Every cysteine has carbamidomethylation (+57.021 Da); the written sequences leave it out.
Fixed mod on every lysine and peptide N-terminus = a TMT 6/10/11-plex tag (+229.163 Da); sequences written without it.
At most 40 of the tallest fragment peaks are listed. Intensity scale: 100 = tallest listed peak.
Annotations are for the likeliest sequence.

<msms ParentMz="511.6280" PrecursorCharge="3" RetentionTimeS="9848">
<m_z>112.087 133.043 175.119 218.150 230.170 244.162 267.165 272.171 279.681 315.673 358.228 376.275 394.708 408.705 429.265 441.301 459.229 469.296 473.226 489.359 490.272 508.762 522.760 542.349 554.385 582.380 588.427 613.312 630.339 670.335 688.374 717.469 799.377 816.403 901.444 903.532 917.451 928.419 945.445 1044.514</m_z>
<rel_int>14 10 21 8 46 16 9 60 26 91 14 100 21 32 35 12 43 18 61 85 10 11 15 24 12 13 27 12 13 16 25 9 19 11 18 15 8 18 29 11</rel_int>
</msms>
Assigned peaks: 376.275 = y(1) +K; 489.359 = y(2) +I; 588.427 = y(3) +V; 717.469 = y(4) +E; 903.532 = y(6) +GE; 630.339 = b(3) +RED; 315.673 = b(3)^2; 816.403 = b(5) +GE; 408.705 = b(5)^2; 945.445 = b(6) +E; 473.226 = b(6)^2; 1044.514 = b(7) +V; 522.760 = b(7)^2; 613.312 = b(3)-NH3; 670.335 = b(4)-NH3; 799.377 = b(5)-NH3; 928.419 = b(6)-NH3; 917.451 = a(6); 112.087 = immonium R-NH3; 230.170 = intact tag
Peptide matches:
  REDGEEVIK [very strong]
Mods: only the fixed ones; Calculated monoisotopic mass: 1531.8612 Da; Precursor error: +0.7 ppm; From protein: Uncharacterized protein (CHLRE_05g233050v5, A8JG73); Location: 118-126; Measured neutral mass: 1531.862 Da; Order not fixed by the main ion series: R1-D3, G4-E5

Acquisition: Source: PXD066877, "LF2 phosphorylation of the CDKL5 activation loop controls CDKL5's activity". The sample originates from Chlamydomonas reinhardtii. Conditions of this sample: method: TMT 6-plex, Q Exactive Plus. For digestion, trypsin was used. The data were collected using HCD fragmentation.